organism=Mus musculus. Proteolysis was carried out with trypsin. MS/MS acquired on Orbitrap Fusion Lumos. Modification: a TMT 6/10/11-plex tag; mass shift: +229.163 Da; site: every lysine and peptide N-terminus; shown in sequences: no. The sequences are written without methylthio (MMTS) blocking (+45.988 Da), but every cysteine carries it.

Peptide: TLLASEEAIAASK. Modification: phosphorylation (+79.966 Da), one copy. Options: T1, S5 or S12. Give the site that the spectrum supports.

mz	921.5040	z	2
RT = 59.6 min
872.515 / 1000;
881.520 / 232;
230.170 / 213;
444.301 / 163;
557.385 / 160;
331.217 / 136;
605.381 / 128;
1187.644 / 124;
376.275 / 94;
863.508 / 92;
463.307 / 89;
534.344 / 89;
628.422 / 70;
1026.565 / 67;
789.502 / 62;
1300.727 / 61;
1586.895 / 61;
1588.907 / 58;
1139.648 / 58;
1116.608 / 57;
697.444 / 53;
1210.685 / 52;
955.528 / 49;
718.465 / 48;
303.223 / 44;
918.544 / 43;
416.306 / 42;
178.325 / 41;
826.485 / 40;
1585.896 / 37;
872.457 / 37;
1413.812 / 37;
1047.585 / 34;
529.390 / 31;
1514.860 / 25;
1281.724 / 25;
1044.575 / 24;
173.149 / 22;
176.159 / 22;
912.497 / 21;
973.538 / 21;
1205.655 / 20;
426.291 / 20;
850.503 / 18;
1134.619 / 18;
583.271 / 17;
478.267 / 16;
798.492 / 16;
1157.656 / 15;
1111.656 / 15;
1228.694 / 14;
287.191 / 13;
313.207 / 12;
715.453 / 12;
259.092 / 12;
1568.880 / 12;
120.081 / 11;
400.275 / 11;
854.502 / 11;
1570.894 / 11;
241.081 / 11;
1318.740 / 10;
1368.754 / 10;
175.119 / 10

b1 at 331.217, b2 at 444.301 and b3 at 557.385: consistent with S5, not with T1. A fit to y2 at 463.307, y3 at 534.344 and y4 at 605.381 is obtained with S5 and not with S12. Position of the modification: S5. Written out: TLLAS(ph)EEAIAASK.

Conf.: firm
Fragment assignments: 872.515 (prec-H3PO4++); 230.170 (whole tag); 444.301 (b2); 557.385 (b3); 331.217 (b1); 605.381 (y4); 1187.644 (y10-H3PO4); 376.275 (y1); 463.307 (y2); 534.344 (y3); 628.422 (b4); 1026.565 (b8-H3PO4); 789.502 (y6); 1300.727 (y11-H3PO4); 1139.648 (b9-H3PO4); 1116.608 (y9-H3PO4); 697.444 (b5-H3PO4); 1210.685 (b10-H3PO4); 955.528 (b7-H3PO4); 718.465 (y5); 303.223 (a1); 918.544 (y7); 416.306 (a2); 826.485 (b6-H3PO4); 1413.812 (y12-H3PO4); 1047.585 (y8); 529.390 (a3); 1281.724 (b11-H3PO4); 912.497 (prec-H2O++); 426.291 (b2-H2O); 259.092 (int. EE); 241.081 (int. EE-H2O); 1368.754 (b12-H3PO4)